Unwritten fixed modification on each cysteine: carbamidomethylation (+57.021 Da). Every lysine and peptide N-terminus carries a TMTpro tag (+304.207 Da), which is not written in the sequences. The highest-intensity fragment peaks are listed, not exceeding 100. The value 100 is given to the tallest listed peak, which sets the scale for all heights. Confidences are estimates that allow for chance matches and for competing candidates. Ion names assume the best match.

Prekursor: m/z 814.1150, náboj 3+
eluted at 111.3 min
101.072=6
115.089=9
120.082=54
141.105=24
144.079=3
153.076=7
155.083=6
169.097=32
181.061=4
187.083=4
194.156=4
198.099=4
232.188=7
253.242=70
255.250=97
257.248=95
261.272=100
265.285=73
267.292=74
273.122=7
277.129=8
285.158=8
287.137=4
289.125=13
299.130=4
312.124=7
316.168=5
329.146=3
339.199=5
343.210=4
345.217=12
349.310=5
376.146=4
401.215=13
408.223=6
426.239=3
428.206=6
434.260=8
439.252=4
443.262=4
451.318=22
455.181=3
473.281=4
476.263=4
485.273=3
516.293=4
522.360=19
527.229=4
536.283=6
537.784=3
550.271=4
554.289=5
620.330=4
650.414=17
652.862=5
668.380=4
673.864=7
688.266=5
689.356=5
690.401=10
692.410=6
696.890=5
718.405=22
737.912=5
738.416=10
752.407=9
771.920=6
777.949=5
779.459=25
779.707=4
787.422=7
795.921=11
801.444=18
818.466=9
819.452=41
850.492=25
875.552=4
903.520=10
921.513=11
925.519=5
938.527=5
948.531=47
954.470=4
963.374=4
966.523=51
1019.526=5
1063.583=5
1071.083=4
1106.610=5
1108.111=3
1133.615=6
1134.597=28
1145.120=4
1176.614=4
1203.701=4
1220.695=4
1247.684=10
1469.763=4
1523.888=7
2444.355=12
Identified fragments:
  451.318 y1 +K
  522.360 y2 +A
  650.414 y3 +Q
  779.459 y4 +E
  850.492 y5 +A
  737.912 y12++
  434.260 b1 +E
  718.405 b4 +QGV
  819.452 b5 +T
  966.523 b6 +F
  1063.583 b7 +P
  1134.597 b8 +A
  1247.684 b9 +I
  903.520 y6-H2O
  516.293 y7-H2O++
  1176.614 y9-NH3
  801.444 b5-H2O
  938.527 a6
  1106.610 a8
  285.158 int QGV
  287.137 int SQA
  316.168 int FPA
  329.146 int AEQ
  554.289 int PAIGSQ
  101.072 imm Q
  120.082 imm F
Best candidate: EQGVTFPAIGSQAAEQAK 99%
Mods: only the fixed ones
Molecular formula: C95[13C]14H176N24[15N]4O34
Intensity explained: 29%
Backbone bonds with an ion: 12 of 17
Measured neutral mass: 2439.323 Da
Residues whose order the peaks leave open: Q2-V4, G10-A13

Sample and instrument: Sample: Cricetulus griseus. The sample: run type: fraction series; strain: CHO-K1 GS; material: cells; extract: tryptic peptides, high pH reversed-phase fraction; fraction: fraction 2. Enzymatic digestion was performed using trypsin. The measurements were made on timsTOF Pro.